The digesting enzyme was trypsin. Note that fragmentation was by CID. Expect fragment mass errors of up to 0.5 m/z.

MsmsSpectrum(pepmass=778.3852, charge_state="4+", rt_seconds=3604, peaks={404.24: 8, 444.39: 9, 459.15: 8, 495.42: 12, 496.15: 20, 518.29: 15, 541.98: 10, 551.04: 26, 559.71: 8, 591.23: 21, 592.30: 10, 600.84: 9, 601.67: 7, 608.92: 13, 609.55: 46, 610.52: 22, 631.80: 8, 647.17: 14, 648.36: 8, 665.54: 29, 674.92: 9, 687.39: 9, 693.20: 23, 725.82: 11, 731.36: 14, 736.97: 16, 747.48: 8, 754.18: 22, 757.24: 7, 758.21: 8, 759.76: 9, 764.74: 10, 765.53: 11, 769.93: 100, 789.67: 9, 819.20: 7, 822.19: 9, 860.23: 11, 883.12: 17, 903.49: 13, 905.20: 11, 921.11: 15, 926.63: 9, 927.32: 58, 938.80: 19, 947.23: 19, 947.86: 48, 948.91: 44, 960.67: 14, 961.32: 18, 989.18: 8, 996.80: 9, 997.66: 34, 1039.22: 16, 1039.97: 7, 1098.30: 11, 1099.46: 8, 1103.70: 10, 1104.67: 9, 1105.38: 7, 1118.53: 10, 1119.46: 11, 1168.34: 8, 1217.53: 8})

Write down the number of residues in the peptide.
A total of 23 residues.

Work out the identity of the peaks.
404.24 (y4), 518.29 (y5 +N), 647.17 (y6 +E), 905.20 (y8 +EE), 754.18 (y11^2 +DK(tmt)E), 883.12 (y13^2 +EE), 947.86 (y14^2 +E), 996.80 (y15^2 +V), 591.23 (b3 +(tmt)-LFT), 903.49 (b6 +PTN), 1118.53 (b8 +SQ), 559.71 (b8^2), 1217.53 (b9 +V), 609.55 (b9^2), 1039.22 (b14^2), 1103.70 (b15^2 +E), 1168.34 (b16^2 +E), 758.21 (y7-H2O), 592.30 (b3 13C)

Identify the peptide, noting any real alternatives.
- (tmt)-LFTPTNSQVEEEDK(tmt)EEEENATGR, 0.99

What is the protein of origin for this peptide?
Rab11 family-interacting protein 5 (Rab11fip5, Q6ZQ33, Mus musculus), residues 919 to 941.

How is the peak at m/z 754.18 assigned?
The signal at m/z 754.18 corresponds to y11^2, namely the last 11 residues (DKEEEENATGR), charge 2+.

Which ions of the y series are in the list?
y4, y5, y6, y8, y11, y13, y14 and y15.

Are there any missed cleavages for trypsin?
The peptide has 1, after K14.